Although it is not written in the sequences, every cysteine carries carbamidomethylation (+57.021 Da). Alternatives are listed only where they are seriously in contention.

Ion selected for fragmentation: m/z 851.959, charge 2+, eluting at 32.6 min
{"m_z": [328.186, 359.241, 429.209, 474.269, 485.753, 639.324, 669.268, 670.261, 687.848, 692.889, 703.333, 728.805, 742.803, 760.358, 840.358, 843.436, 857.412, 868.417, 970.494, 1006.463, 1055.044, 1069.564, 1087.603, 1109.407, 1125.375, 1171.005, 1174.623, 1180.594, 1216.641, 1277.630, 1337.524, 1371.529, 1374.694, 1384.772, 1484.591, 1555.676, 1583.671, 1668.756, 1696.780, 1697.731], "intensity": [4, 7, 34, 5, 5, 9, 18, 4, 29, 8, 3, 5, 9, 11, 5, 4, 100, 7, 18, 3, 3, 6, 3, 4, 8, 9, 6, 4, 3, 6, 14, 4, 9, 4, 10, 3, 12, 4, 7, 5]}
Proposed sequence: GFNPLSSEEAANILIK
ID confidence: 0.70
Annotation: {"y_13++": 692.89, "y_11+": 1174.62, "y_13+": 1384.77, "precursor-NH3++": 843.44, "b_7+": 703.33, "y_10+": 1087.60}

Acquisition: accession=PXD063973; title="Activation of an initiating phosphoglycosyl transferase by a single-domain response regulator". The analysed material came from Myxococcus xanthus DK 1622. Recorded for this sample: strain: DK1622 background; material: cells. Proteolysis was carried out with trypsin. Spectra were acquired by HCD fragmentation; the instrument was Orbitrap Exploris 480.